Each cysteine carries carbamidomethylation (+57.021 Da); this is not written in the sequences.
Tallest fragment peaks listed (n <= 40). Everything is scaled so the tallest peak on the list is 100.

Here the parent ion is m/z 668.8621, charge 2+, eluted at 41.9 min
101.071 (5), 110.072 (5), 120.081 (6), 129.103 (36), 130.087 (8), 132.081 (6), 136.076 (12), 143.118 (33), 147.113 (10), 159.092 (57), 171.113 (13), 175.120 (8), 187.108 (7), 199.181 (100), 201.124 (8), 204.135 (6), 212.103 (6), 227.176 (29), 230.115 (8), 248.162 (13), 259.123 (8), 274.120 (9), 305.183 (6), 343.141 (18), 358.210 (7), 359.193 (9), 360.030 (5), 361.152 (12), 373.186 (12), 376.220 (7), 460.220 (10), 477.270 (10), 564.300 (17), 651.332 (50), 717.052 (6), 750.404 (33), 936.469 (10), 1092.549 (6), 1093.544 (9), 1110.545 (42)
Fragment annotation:
| m/z | ion |
|---|---|
| 147.113 | y1 +K |
| 248.162 | y2 +T |
| 376.220 | y3 +Q |
| 477.270 | y4 +T |
| 564.300 | y5 +S |
| 651.332 | y6 +S |
| 750.404 | y7 +V |
| 1110.545 | y10 +SSW |
| 227.176 | b2 +II |
| 129.103 | y1-H2O |
| 130.087 | y1-NH3 |
| 358.210 | y3-H2O |
| 359.193 | y3-NH3 |
| 199.181 | a2 |
| 187.108 | int(VS) |
| 201.124 | int(IS) |
| 212.103 | int(TQ-H2O) |
| 230.115 | int(TQ) |
| 274.120 | int(SW) |
| 343.141 | int(SSW-H2O) |
| 361.152 | int(SSW) |
| 373.186 | int(SWV) |
| 460.220 | int(SSWV) |
| 101.071 | Q immonium |
| 159.092 | W immonium |
Top candidate: IISSWVSSTQTK
Match confidence: 0.99
Competing matches: none
Molecular formula: C59H97N15O20
Calculated monoisotopic mass: 1335.7034 Da
Share of listed intensity explained: 79%
Source protein: Methyl-accepting chemotaxis protein (HMPREF9195_00247, A0AA87NN39)
Measured neutral mass: 1335.710 Da
Order taken from the database: S3-W5

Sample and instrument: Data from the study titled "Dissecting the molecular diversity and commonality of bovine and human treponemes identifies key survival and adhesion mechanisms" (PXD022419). Recorded for this sample: organism: Treponema sp. T19; material: cell pellet. Cleavage enzyme: trypsin. The experiment used Q Exactive as its mass spectrometer.